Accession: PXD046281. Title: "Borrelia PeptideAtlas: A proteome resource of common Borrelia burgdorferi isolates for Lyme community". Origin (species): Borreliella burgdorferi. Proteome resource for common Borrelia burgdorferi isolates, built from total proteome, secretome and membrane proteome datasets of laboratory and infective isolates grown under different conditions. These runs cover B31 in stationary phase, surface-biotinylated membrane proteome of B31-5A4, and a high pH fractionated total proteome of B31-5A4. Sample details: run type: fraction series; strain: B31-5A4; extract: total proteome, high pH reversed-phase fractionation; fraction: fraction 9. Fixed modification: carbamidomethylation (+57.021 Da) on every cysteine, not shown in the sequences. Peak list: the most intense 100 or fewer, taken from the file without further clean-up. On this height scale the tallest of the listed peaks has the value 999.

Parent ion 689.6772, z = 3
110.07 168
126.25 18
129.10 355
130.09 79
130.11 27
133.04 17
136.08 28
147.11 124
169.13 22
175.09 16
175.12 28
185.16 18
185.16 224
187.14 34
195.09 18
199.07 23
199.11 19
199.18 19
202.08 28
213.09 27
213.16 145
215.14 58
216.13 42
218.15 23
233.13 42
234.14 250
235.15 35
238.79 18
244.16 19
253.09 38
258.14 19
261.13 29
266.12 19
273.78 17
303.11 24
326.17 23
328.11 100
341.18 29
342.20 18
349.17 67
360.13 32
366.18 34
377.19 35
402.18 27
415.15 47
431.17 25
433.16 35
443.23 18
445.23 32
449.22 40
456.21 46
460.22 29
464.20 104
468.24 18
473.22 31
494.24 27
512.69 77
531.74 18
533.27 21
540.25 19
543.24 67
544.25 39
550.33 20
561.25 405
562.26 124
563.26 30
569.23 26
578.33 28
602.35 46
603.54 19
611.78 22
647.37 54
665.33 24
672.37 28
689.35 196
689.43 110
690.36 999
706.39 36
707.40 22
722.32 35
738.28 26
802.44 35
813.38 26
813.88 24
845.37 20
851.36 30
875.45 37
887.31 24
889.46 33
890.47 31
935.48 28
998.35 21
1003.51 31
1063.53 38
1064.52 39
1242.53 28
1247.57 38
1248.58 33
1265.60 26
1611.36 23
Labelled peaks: y5 at 561.25, y1-H2O at 129.10, y2 at 234.14, a2 at 185.16, precursor(3+) at 689.35, immonium H at 110.07, b2 at 213.16, y5 M+1 at 562.26, y1 at 147.11, y4 at 464.20, internal-PDD at 328.11, y1-NH3 at 130.09, y3 at 349.17, y5-H2O at 543.24, internal-PDDS at 415.15, internal-KPDD at 456.21, y2-H2O at 216.13, y5-H2O M+1 at 544.25, b9 M+1 at 1064.52, b11-NH3 at 1247.57, internal-DH at 253.09, b9 at 1063.53, b6 at 706.39, y2 M+1 at 235.15, y7 at 802.44, internal-LDH at 366.18, b11-NH3 M+1 at 1248.58, y8 at 889.46, y9 at 1003.51, y8 M+1 at 890.47, y5 M+2 at 563.26, internal-KPD at 341.18, b5 at 578.33, internal-NS at 202.08, y1-H2O M+1 at 130.11, internal-PD at 213.09, internal-LDHQ at 494.24, y14(2+) at 813.38, y14(2+) M+1 at 813.88, b6 M+1 at 707.40, a5 at 550.33, internal-HQ at 266.12, internal-LLD at 342.20, y3(2+) at 175.09
Top candidate: VLLDHQNNENSIKPDDSK as its M+1 isotope - high
Modifications: none
Chemical formula: C86H140N26O33
Share of listed intensity explained: 56%
Bonds covered: 12 of 17
Precursor neutral mass: 2066.010 Da (M+1 peak)